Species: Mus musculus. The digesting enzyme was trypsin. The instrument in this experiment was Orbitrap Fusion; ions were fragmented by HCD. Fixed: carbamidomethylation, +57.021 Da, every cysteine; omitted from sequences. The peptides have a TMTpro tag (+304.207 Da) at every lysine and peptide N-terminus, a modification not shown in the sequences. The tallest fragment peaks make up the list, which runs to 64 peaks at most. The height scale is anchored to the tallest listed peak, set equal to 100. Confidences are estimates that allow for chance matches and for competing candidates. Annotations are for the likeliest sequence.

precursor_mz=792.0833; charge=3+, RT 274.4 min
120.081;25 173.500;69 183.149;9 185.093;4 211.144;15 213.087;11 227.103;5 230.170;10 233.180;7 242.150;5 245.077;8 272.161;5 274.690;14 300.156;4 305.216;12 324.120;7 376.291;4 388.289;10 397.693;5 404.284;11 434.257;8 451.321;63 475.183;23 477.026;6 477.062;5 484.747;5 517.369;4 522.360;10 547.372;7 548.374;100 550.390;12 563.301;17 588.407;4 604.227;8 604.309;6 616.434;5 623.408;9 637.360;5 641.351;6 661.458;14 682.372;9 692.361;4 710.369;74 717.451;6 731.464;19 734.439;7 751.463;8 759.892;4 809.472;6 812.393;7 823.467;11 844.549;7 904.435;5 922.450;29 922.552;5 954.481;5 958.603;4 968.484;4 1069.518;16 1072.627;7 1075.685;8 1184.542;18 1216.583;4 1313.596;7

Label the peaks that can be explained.
451.32 -> y1, 548.37 -> y2, 274.69 -> y2^2, 661.46 -> y3, 434.26 -> b1, 563.30 -> b2, 710.37 -> b3, 922.45 -> b5, 1069.52 -> b6, 1184.54 -> b7, 1313.60 -> b8, 692.36 -> b3-H2O, 904.44 -> b5-H2O, 682.37 -> a3, 183.15 -> int LP-CO, 185.09 -> int PD-CO, 211.14 -> int LP, 213.09 -> int PD, 245.08 -> int DE, 272.16 -> int TGI, 475.18 -> int PDFD, 604.23 -> int PDFDE, 120.08 -> immonium F, 305.22 -> cleaved tag

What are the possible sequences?
EEFPDFDEETGILPK, probability 99%
Another precursor seems to contribute: VLVDINNPEPLIQTAK [z=3] - 517.37 -> b2, 522.36 -> y2, 616.43 -> b3, 623.41 -> y3, 731.46 -> b4, 751.46 -> y4, 844.55 -> b5, 1072.63 -> b7